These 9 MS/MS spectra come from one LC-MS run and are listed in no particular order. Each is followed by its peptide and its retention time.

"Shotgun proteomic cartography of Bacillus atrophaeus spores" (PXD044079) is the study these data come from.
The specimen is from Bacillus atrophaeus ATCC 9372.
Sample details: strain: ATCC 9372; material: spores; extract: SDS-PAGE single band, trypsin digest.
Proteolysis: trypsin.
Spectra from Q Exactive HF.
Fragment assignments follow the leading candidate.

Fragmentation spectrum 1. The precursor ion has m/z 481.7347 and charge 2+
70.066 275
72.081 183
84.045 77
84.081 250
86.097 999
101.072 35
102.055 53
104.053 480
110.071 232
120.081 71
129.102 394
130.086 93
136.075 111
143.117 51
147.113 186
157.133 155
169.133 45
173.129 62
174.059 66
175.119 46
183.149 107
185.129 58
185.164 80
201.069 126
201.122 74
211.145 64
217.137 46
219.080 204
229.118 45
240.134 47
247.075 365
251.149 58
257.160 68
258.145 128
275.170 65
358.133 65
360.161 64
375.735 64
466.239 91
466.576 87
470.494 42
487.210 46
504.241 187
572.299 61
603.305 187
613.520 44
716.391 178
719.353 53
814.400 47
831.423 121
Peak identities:
y_1 +K 147.113
y_2 +Q 275.170
y_4 +ND 504.241
y_5 +V 603.305
y_6 +L 716.391
y_7 +D 831.423
b_2 +MD 247.075
b_3 +L 360.161
y_1-H2O 129.102
y_1-NH3 130.086
y_2-H2O 257.160
y_2-NH3 258.145
y_4-NH3 487.210
y_7-NH3 814.400
a_2 219.080
int(DL-CO) 201.122
int(DL) 229.118
int(NDQ) 358.133
imm(V) 72.081
imm(Q-NH3) 84.045
imm(K-NH3) 84.081
imm(L/I) 86.097
imm(Q) 101.072
imm(M) 104.053
Sequence: MDLVNDQK (firm)
Elution time: 40.7 minutes

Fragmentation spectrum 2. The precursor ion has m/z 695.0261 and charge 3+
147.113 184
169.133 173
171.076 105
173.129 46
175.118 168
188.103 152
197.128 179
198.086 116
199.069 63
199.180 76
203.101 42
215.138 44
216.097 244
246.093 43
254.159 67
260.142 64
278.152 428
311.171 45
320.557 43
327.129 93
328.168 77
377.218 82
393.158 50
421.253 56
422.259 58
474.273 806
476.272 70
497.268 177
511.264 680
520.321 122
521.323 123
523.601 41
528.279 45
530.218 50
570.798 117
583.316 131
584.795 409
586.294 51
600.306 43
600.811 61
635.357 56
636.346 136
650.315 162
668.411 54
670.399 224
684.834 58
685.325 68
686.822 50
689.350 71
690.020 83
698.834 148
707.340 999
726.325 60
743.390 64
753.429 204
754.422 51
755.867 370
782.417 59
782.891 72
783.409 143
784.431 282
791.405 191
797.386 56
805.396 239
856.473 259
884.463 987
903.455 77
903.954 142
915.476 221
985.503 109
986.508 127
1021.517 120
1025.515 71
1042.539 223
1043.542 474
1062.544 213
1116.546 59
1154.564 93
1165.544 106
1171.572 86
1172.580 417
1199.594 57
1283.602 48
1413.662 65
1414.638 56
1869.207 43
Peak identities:
y_1 +K 147.113
y_2 +M 278.152
y_3 +V 377.218
y_4 +P 474.273
y_6 +PV 670.399
y_7 +N 784.431
y_8 +M 915.476
y_9 +F 1062.544
y_10 +H 1199.594
y_10^2 600.306
b_2 +RP 254.159
b_5 +ESI 583.316
b_7 +IG 753.429
b_8 +M 884.463
b_9 +H 1021.517
b_9^2 511.264
b_10^2 +F 584.795
b_11^2 +M 650.315
b_12 +N 1413.662
b_12^2 707.340
b_13^2 +P 755.867
b_14^2 +V 805.396
b_16^2 +PV 903.455
y_2-H2O 260.142
b_12-NH3^2 698.834
a_8 856.473
p-NH3^3 689.350
int(PV-CO) 169.133
int(PV) 197.128
int(NPV) 311.171
int(PVM) 328.168
int(FMN) 393.158
int(HFMN) 530.218
y_10^2 13C 600.811
b_16^2 13C 903.954
Sequence: RPESIIGMHFMNPVPVMK (firm)
Elution time: 92.7 minutes

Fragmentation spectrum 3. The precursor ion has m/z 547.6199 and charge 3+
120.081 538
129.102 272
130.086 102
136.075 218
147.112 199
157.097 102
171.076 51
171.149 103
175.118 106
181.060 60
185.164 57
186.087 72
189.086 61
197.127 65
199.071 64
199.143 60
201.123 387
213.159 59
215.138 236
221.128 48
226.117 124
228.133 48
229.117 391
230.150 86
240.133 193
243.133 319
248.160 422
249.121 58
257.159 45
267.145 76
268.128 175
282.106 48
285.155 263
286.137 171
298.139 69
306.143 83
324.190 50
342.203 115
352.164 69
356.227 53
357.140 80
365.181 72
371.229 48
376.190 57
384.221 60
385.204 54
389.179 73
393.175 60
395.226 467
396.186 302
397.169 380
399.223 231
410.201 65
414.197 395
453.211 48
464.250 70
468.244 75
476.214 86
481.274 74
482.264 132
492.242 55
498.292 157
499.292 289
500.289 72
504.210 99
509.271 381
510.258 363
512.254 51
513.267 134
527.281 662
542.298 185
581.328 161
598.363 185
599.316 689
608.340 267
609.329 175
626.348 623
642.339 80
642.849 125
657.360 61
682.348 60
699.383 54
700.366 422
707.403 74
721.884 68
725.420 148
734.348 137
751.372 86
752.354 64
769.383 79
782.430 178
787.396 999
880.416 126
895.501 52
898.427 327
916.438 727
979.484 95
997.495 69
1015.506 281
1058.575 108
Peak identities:
y_1 +K 147.112
y_2 +T 248.160
y_3 +F 395.226
y_4 +F 542.298
y_5 +G 599.316
y_6 +T 700.366
y_7 +S 787.396
y_8 +E 916.438
y_9 +V 1015.506
b_2 +QG 186.087
b_3 +V 285.155
b_4 +E 414.197
b_5 +I 527.281
b_6 +V 626.348
b_7 +V 725.420
y_1-H2O 129.102
y_1-NH3 130.086
y_2-H2O 230.150
y_6-H2O 682.348
y_7-H2O 769.383
y_8-H2O 898.427
y_9-H2O 997.495
b_3-H2O 267.145
b_3-NH3 268.128
b_4-H2O 396.186
b_4-NH3 397.169
b_5-H2O 509.271
b_5-NH3 510.258
b_6-H2O 608.340
b_7-H2O 707.403
a_3 257.159
int(GV) 157.097
int(ST-H2O) 171.076
int(VV-CO) 171.149
int(IV-CO) 185.164
int(ST) 189.086
int(VV) 199.143
int(VE-CO) 201.123
int(IV) 213.159
int(EI-CO) 215.138
int(FT-CO) 221.128
int(VE) 229.117
int(EI) 243.133
int(FT) 249.121
int(GVE) 286.137
int(TGF) 306.143
int(VEI-H2O) 324.190
int(VEI) 342.203
int(GFF) 352.164
int(STGF) 393.175
int(GVEI) 399.223
int(TGFF) 453.211
imm(F) 120.081
Sequence: QGVEIVVESTGFFTK (good)
Elution time: 109.8 minutes

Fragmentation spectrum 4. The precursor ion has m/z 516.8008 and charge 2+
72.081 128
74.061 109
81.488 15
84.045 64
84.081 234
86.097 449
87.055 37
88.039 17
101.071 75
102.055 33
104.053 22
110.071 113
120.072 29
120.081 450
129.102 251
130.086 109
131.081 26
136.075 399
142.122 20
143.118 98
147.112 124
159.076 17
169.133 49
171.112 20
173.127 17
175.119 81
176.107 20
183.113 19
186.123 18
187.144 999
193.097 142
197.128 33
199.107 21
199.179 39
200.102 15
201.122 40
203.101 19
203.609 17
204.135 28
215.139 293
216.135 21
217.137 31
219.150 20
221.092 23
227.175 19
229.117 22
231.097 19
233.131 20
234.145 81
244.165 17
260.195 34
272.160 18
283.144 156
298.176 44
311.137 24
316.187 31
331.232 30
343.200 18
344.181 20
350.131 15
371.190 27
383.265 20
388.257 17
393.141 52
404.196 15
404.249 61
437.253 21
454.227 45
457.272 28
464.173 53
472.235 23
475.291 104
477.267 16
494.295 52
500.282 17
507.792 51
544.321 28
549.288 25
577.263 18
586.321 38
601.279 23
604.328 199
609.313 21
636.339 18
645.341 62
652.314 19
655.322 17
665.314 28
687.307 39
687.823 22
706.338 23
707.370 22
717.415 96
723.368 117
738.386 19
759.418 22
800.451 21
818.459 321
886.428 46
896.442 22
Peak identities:
y_1 +K 147.112
y_2 +S 234.145
y_4 +GI 404.249
y_5 +A 475.291
y_6 +E 604.328
y_7 +I 717.415
y_8 +T 818.459
b_2 +TL 215.139
b_3 +T 316.187
y_1-H2O 129.102
y_1-NH3 130.086
y_2-H2O 216.135
y_5-H2O 457.272
y_6-H2O 586.321
y_8-H2O 800.451
b_2-H2O 197.128
b_3-H2O 298.176
a_1 74.061
a_2 187.144
p-H2O^2 507.792
int(GI-CO) 143.118
int(GI) 171.112
int(IS-CO) 173.127
int(IS-H2O) 183.113
int(IS) 201.122
int(TIE) 344.181
int(IEAG) 371.190
imm(E-H2O) 84.045
imm(K-NH3) 84.081
imm(L/I) 86.097
imm(E) 102.055
Sequence: TLTIEAGISK (firm)
Elution time: 63.6 minutes

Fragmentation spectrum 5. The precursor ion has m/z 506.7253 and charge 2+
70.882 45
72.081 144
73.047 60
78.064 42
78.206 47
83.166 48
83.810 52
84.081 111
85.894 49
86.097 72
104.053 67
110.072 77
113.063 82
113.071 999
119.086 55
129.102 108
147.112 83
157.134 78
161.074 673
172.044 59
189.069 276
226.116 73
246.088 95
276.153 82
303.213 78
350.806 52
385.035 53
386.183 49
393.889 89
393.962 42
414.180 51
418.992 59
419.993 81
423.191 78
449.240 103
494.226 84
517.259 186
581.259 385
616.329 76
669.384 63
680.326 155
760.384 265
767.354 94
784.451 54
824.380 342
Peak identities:
y_1 +K 147.112
y_2 +E 276.153
y_3 +M(ox) 423.191
y_4 +A 494.226
y_5 +S 581.259
y_6 +V 680.326
y_7 +S 767.354
y_8 +G 824.380
b_2 +GM 189.069
b_3 +G 246.088
y_1-H2O 129.102
y_5-CH4SO 517.259
y_6-CH4SO 616.329
y_8-CH4SO 760.384
b_5-H2O 414.180
a_2 161.074
imm(V) 72.081
imm(K-NH3) 84.081
imm(M) 104.053
Sequence: GMGSVSAM(ox)EK (firm)
Elution time: 23.1 minutes

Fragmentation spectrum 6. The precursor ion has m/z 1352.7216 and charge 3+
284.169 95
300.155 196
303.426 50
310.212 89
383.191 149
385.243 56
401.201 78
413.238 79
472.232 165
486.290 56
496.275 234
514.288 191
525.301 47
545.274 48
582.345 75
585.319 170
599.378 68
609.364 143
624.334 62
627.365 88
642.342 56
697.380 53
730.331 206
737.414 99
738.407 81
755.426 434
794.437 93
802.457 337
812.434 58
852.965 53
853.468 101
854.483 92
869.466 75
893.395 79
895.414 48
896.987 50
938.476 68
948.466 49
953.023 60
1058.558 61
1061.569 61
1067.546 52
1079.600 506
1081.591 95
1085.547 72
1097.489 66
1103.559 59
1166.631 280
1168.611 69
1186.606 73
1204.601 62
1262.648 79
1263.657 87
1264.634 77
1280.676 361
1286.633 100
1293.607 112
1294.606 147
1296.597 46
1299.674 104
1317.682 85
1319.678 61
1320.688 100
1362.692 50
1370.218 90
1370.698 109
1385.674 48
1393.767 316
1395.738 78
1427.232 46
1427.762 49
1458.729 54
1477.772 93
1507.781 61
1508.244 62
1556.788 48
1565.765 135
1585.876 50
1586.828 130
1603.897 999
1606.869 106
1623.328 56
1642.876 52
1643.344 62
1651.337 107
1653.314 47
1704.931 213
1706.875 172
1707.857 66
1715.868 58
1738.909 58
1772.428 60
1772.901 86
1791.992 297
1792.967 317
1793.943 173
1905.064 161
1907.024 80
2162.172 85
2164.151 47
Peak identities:
y_2 +HK 284.169
y_4 +GM 472.232
y_5 +L 585.319
y_8 +VGI 854.483
y_10 +PQ 1079.600
y_11 +S 1166.631
y_12 +N 1280.676
y_13 +L 1393.767
y_13^2 697.380
y_15 +PI 1603.897
y_15^2 802.457
y_16 +T 1704.931
y_16^2 852.965
y_17 +S 1791.992
y_18 +L 1905.064
y_18^2 953.023
y_21 +GSL 2162.172
y_21^2 1081.591
y_26^2 1319.678
y_27^2 +T 1370.218
y_33^2 1651.337
b_4 385.243
b_5 +E 514.288
b_6 +L 627.365
b_7 +Q 755.426
b_8 +G 812.434
b_9 +G 869.466
b_11 +SF 1103.559
b_12 +T 1204.601
b_13 +I 1317.682
y_12-H2O 1262.648
y_12-NH3 1263.657
y_15-H2O 1585.876
y_33-NH3^2 1642.876
y_34-NH3^2 1706.875
b_3-H2O 310.212
b_5-H2O 496.275
b_6-H2O 609.364
b_7-H2O 737.414
b_7-NH3 738.407
b_8-H2O 794.437
b_10-H2O 938.476
b_11-H2O 1085.547
b_12-H2O 1186.606
b_13-H2O 1299.674
a_5 486.290
int(LGE) 300.155
int(TLGE) 401.201
int(LGEL) 413.238
int(PILNS) 525.301
y_16^2 13C 853.468
Sequence: LTLGELQGGSFTITNGGTFGSLLSTPILNSPQVGILGMHK (firm)
Elution time: 121.1 minutes

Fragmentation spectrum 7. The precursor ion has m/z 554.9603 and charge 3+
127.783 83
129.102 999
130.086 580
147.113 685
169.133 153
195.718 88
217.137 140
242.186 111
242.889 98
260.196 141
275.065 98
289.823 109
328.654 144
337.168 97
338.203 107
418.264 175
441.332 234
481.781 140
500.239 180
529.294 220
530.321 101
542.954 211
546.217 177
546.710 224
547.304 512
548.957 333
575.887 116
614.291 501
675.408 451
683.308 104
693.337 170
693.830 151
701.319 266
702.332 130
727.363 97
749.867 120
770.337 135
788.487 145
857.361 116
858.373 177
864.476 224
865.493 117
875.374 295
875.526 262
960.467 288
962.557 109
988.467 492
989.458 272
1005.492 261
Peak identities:
y_1 +K 147.113
y_2 +L 260.196
y_4 +GT 418.264
y_5 +E 547.304
y_6 +K 675.408
y_6^2 338.203
y_7 +L 788.487
y_8 +S 875.526
y_9 +S 962.557
y_9^2 481.781
b_4 500.239
b_5 +N 614.291
b_6 +S 701.319
b_8 +SS 875.374
b_9 +L 988.467
b_13^2 702.332
y_1-H2O 129.102
y_1-NH3 130.086
y_2-H2O 242.186
y_5-H2O 529.294
b_6-H2O 683.308
b_7-H2O 770.337
b_8-H2O 857.361
b_8-NH3 858.373
b_13-H2O^2 693.337
b_13-NH3^2 693.830
b_14-H2O^2 749.867
a_9 960.467
p-H2O^3 548.957
Sequence: VRDENSSSLKEGTLK (firm)
Elution time: 23.1 minutes

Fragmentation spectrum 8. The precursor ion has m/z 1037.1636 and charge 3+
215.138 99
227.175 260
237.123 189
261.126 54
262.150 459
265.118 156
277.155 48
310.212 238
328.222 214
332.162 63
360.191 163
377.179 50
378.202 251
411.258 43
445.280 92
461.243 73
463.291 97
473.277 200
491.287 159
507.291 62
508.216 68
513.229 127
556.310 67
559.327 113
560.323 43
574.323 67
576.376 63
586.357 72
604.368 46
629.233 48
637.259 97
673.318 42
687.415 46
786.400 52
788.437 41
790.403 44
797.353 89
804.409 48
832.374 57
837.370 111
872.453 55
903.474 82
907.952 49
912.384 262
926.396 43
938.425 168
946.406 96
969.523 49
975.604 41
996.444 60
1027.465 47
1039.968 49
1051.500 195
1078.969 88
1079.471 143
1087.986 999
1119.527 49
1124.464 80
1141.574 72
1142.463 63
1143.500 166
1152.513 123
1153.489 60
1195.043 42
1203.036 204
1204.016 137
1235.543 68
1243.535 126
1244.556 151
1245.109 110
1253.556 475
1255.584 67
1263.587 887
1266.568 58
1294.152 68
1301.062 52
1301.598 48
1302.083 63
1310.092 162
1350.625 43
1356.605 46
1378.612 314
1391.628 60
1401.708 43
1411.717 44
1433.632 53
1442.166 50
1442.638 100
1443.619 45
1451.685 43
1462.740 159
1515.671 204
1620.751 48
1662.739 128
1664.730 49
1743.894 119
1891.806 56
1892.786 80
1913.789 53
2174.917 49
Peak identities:
y_2 +SR 262.150
y_3 +D 377.179
y_4 +M 508.216
y_5 +E 637.259
y_7 +SI 837.370
y_8 +T 938.425
y_9 +I 1051.500
y_11 +PD 1263.587
y_12 +D 1378.612
y_13 +H 1515.671
y_14 +F 1662.739
y_16 +ND 1891.806
y_16^2 946.406
y_19^2 +PSV 1087.986
y_20^2 +E 1152.513
y_21^2 +T 1203.036
y_22^2 +T 1253.556
y_23^2 +L 1310.092
y_24^2 +Y 1391.628
y_25^2 +T 1442.166
b_2 +LL 227.175
b_3 +T 328.222
b_4 +Y 491.287
b_5 +L 604.368
y_19-H2O^2 1078.969
y_19-NH3^2 1079.471
y_20-H2O^2 1143.500
y_22-H2O^2 1244.556
y_25-NH3^2 1433.632
b_3-H2O 310.212
b_4-H2O 473.277
b_5-H2O 586.357
a_4 463.291
a_5 576.376
int(LT) 215.138
int(TY-CO) 237.123
int(TY) 265.118
int(YL) 277.155
int(LTY-H2O) 360.191
int(LTY) 378.202
int(PSVND) 513.229
Sequence: LLTYLTTEPSVNDFHDPDITSIEMDSR (firm)
Elution time: 110.8 minutes

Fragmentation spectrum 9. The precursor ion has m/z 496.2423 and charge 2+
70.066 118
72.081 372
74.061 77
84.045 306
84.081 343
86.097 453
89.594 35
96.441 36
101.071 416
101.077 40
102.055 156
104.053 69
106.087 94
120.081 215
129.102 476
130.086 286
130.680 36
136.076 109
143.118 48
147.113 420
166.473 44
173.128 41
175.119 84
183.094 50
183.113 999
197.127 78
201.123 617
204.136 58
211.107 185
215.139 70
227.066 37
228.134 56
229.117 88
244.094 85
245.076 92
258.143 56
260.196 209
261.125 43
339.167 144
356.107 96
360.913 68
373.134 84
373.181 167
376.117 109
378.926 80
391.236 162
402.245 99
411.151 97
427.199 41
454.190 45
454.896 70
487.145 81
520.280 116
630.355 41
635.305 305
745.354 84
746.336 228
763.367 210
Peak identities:
y_1 +K 147.113
y_2 +L 260.196
y_3 +M 391.236
y_4 +E 520.280
y_5 +D 635.305
y_6 +Q 763.367
b_2 +EV 229.117
y_1-H2O 129.102
y_1-NH3 130.086
y_6-H2O 745.354
y_6-NH3 746.336
y_6-H2O^2 373.181
b_2-H2O 211.107
b_3-H2O 339.167
b_4-H2O 454.190
a_1 102.055
a_2 201.123
int(DE-H2O) 227.066
int(VQ) 228.134
int(QD) 244.094
int(DE) 245.076
int(QDE) 373.134
int(DEM) 376.117
imm(V) 72.081
imm(E-H2O) 84.045
imm(K-NH3) 84.081
imm(L/I) 86.097
imm(Q) 101.071
imm(M) 104.053
Sequence: EVQDEMLK (firm)
Elution time: 46.2 minutes